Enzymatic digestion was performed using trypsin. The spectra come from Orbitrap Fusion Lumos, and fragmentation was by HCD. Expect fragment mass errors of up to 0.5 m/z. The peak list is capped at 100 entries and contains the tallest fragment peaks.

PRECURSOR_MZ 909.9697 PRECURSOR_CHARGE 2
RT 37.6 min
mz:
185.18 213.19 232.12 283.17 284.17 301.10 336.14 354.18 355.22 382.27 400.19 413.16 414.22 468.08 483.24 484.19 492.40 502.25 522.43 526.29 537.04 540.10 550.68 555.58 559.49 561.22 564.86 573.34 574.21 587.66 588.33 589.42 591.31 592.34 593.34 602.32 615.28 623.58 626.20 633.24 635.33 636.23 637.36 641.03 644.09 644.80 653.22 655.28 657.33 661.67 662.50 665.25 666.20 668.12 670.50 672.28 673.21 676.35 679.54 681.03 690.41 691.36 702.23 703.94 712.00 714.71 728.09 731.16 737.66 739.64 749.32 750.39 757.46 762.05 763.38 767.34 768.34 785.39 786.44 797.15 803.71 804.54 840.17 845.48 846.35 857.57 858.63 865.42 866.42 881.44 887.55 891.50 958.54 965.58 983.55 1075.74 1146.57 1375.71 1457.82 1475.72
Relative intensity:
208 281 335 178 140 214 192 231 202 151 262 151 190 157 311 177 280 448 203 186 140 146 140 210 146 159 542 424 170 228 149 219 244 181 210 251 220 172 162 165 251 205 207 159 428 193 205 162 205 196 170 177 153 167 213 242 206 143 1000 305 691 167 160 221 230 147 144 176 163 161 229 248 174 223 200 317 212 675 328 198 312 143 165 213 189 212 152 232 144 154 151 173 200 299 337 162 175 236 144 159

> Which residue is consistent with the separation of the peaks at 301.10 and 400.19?
For a gap of 99.09, the match is valine (V), with residue mass 99.07.

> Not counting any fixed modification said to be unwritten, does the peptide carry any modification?
No.

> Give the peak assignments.
232.12 is y2, 301.10 is b3, 400.19 is b4, 615.28 is b7, 672.28 is b8, 785.39 is b9, 983.55 is b11, 1146.57 is b12, 1375.71 is b15, 283.17 is b3-H2O, 382.27 is b4-H2O, 483.24 is b5-H2O, 655.28 is b8-NH3, 767.34 is b9-H2O, 865.42 is b10-NH3, 786.44 is b9 isotope, 866.42 is b10-NH3 isotope

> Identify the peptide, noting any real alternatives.
ENGVTGGGLPTYGTAVLVN
Est. probability: 0.90
Runners-up: nothing close

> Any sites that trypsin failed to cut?
No site was missed.

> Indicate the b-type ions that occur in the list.
b3, b4, b7, b8, b9, b11, b12 and b15.